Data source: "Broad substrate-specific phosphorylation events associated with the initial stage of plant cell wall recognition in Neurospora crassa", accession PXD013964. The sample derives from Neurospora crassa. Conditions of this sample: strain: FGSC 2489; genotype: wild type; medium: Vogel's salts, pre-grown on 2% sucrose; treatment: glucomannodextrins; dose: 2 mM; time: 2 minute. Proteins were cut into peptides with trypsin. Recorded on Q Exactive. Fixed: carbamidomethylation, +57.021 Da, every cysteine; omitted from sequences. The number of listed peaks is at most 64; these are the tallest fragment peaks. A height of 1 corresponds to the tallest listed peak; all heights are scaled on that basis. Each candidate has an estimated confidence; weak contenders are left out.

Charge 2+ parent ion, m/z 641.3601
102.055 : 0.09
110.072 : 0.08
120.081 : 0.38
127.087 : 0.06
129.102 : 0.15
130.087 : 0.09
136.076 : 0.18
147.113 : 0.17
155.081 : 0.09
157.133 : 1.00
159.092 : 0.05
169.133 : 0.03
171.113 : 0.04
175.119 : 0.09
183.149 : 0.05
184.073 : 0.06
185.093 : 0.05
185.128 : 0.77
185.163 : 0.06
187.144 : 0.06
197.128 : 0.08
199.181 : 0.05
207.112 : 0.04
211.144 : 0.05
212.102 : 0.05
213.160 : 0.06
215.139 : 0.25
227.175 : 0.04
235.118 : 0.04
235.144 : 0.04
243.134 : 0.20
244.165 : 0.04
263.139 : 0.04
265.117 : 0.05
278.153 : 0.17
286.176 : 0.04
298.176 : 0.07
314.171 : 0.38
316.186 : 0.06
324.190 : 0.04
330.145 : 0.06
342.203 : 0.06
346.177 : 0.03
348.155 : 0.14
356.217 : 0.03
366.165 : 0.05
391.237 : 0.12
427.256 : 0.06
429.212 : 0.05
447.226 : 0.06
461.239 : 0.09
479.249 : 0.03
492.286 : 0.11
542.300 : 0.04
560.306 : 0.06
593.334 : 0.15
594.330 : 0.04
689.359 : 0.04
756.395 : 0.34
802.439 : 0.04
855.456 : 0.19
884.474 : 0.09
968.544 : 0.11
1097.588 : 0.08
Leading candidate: ALELVYTTLMK
Match probability: 99%
Other possibilities: none
Intensity explained: 76%; Bond coverage: 9 of 10; Protein: Topisomerase II associated protein (NCU06540, Q7S9I6); Protein positions: 533-543; Taxon: Neurospora crassa; Measured neutral mass: 1280.706 Da
Assigned peaks:
147.113 y1
278.153 y2
391.237 y3
492.286 y4
593.334 y5
756.395 y6
855.456 y7
968.544 y8
1097.588 y9
185.128 b2
314.171 b3
427.256 b4
129.102 y1-H2O
130.087 y1-NH3
157.133 a2
286.176 a3
185.163 int. LV-CO
187.144 int. TL-CO
197.128 int. TL-H2O
213.160 int. LV
215.139 int. TL
235.144 int. VY-CO
243.134 int. LE
263.139 int. VY
265.117 int. YT
298.176 int. TTL-H2O
316.186 int. TTL
324.190 int. ELV-H2O
342.203 int. ELV
346.177 int. TLM
348.155 int. YTT-H2O
356.217 int. LEL
366.165 int. YTT
447.226 int. TTLM
479.249 int. YTTL
102.055 immonium E
136.076 immonium Y